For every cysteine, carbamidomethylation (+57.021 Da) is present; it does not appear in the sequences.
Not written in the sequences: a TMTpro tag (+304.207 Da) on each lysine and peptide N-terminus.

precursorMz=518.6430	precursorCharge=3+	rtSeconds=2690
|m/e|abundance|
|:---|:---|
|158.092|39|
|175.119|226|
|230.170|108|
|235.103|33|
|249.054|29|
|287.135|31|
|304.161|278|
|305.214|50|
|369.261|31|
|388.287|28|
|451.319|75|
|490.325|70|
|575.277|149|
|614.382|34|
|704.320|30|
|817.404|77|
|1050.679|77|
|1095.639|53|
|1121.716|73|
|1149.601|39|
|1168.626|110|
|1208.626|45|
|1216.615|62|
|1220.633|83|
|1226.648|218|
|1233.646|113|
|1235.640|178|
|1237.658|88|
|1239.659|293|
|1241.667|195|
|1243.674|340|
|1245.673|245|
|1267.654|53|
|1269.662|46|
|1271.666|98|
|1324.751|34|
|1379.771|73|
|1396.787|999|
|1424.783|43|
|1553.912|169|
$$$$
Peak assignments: 175.119 -> y1 +R, 304.161 -> y2 +E, 575.277 -> y5 +AAE, 704.320 -> y6 +E, 817.404 -> y7 +L, 369.261 -> b1++ +K, 490.325 -> b3++ +LE, 1050.679 -> b4 +A, 1121.716 -> b5 +A, 158.092 -> y1-NH3, 287.135 -> y2-NH3, 1553.912 -> parent, 305.214 -> intact tag
Call: KLEAAEER, very strong
Precursor error: +0.1 ppm | Order not fixed by the main ion series: none

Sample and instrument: Biological source: Mus musculus. The sample: material: chondrocytes; extract: total protein (unenriched); fraction: 03. Enzyme used for proteolysis: trypsin. Data were collected on Orbitrap Fusion Lumos.